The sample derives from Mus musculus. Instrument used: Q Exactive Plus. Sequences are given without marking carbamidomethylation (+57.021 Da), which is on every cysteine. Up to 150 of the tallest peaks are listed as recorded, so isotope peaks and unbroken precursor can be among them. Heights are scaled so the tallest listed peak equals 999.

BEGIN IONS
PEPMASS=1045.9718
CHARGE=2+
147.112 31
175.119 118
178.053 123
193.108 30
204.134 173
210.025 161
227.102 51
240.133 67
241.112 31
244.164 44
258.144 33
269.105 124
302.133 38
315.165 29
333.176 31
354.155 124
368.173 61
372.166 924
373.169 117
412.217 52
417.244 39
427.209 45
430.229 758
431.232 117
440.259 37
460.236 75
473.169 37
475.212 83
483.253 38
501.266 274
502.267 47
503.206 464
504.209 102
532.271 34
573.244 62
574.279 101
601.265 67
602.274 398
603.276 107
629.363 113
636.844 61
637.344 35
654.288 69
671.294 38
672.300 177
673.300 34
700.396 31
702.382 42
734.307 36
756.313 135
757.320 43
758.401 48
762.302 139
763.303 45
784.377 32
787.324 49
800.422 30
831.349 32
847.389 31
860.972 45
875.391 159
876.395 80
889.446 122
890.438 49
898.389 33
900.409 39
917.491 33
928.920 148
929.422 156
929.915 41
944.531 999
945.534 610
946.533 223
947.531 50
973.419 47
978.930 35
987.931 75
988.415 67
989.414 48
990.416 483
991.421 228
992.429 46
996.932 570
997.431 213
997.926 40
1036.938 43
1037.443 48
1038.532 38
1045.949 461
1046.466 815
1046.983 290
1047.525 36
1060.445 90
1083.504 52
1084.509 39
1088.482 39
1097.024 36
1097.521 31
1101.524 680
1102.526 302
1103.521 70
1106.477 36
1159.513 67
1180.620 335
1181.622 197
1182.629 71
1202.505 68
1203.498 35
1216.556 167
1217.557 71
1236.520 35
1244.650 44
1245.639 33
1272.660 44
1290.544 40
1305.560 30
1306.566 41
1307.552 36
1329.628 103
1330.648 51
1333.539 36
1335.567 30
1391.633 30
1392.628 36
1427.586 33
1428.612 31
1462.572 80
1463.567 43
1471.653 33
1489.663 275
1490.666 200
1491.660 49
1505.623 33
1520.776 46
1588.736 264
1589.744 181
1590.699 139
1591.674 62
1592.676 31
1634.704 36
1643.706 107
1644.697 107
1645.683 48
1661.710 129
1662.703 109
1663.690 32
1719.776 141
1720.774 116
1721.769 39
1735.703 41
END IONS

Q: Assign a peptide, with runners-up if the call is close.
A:
1. AYHMVCLDPDMEKAPEGK, probability 0.99

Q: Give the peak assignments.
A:
| m/z | ion |
|---|---|
| 147.112 | y1 |
| 204.134 | y2 |
| 227.102 | internal PE |
| 240.133 | internal EK-H2O |
| 241.112 | internal HM-CO |
| 258.144 | internal EK |
| 269.105 | internal HM |
| 315.165 | y3-H2O |
| 333.176 | y3 |
| 354.155 | b3-H2O |
| 368.173 | internal HMV |
| 372.166 | b3 |
| 373.169 | b3 isotope |
| 412.217 | y4-H2O |
| 430.229 | y4 |
| 431.232 | y4 isotope |
| 473.169 | internal PDME |
| 475.212 | a4 |
| 483.253 | y5-H2O |
| 501.266 | y5 |
| 502.267 | y5 isotope |
| 503.206 | b4 |
| 504.209 | internal DMEK |
| 574.279 | a5 |
| 601.265 | internal PDMEK |
| 602.274 | b5 |
| 603.276 | b5 isotope |
| 629.363 | y6 |
| 672.300 | internal PDMEKA |
| 673.300 | internal PDMEKA isotope |
| 734.307 | a6 |
| 758.401 | y7 |
| 762.302 | b6 |
| 763.303 | b6 isotope |
| 787.324 | b13-NH3++ |
| 831.349 | b14++ |
| 847.389 | a7 |
| 875.391 | b7 |
| 876.395 | b7 isotope |
| 889.446 | y8 |
| 890.438 | y8 isotope |
| 928.920 | y16++ |
| 929.422 | y16++ isotope |
| 929.915 | y16++ 2nd isotope |
| 990.416 | b8 |
| 991.421 | b8 isotope |
| 992.429 | b8 2nd isotope |
| 1083.504 | y10-H2O |
| 1084.509 | y10-H2O isotope |
| 1101.524 | y10 |
| 1102.526 | y10 isotope |
| 1103.521 | y10 2nd isotope |
| 1202.505 | b10 |
| 1203.498 | b10 isotope |
| 1216.556 | y11 |
| 1217.557 | y11 isotope |
| 1329.628 | y12 |
| 1330.648 | y12 isotope |
| 1333.539 | b11 |
| 1462.572 | b12 |
| 1463.567 | b12 isotope |
| 1471.653 | y13-H2O |
| 1489.663 | y13 |
| 1490.666 | y13 isotope |
| 1491.660 | y13 2nd isotope |
| 1588.736 | y14 |
| 1589.744 | y14 isotope |
| 1643.706 | b14-H2O |
| 1644.697 | b14-H2O isotope |
| 1645.683 | b14-H2O 2nd isotope |
| 1661.710 | b14 |
| 1662.703 | b14 isotope |
| 1663.690 | b14 2nd isotope |
| 1719.776 | y15 |
| 1720.774 | y15 isotope |
| 1721.769 | y15 2nd isotope |

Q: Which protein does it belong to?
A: Chromodomain-helicase-DNA-binding protein 4 (Chd4, Q6PDQ2), residues 384 to 401.

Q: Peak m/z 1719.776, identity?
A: The annotation at m/z 1719.776 is y15, which stands for the last 15 residues (MVCLDPDMEKAPEGK), charge 1+.